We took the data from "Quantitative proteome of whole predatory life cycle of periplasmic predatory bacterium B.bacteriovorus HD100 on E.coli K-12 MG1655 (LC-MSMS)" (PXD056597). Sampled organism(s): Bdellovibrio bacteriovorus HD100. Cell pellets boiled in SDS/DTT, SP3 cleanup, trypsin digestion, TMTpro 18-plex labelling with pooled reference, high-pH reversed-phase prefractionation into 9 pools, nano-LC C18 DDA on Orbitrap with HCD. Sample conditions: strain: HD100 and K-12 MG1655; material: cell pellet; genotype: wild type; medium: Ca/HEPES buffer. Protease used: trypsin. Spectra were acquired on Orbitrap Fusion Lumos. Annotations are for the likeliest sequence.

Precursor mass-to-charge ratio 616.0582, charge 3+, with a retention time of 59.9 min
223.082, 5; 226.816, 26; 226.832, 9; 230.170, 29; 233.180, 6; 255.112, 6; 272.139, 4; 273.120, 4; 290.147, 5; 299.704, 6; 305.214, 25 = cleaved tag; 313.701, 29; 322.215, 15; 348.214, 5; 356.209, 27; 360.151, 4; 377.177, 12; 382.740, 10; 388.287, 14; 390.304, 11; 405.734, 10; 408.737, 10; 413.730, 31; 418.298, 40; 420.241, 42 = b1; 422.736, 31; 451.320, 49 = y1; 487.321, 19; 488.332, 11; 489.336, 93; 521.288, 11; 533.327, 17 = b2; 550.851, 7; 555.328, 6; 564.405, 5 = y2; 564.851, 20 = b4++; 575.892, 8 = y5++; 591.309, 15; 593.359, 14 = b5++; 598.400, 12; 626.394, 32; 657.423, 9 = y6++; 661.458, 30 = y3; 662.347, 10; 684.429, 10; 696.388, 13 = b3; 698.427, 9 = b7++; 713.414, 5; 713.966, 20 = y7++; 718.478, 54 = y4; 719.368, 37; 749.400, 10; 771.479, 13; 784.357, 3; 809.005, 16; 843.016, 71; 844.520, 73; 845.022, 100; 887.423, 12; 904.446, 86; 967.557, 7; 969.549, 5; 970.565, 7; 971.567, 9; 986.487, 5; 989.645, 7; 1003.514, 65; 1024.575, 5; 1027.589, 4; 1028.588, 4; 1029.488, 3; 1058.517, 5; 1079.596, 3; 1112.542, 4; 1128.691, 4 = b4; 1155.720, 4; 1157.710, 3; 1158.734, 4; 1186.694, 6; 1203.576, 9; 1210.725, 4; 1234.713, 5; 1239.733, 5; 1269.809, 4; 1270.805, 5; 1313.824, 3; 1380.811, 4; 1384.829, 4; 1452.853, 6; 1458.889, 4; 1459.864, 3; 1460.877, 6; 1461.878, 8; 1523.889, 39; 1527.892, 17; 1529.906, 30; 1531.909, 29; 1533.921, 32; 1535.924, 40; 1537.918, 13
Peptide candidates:
  [+304.2071]-DLYK[+304.2071]GPIK[+304.2071] - 0.99
Mods: a TMTpro tag on the N-terminus, a TMTpro tag on K4 and a TMTpro tag on K8
From protein: PotD protein (potD, Q6MN45)
Location: 138-145
Protein's organism: Bdellovibrio bacteriovorus
Measured neutral mass: 1845.153 Da
Order not fixed by the main ion series: none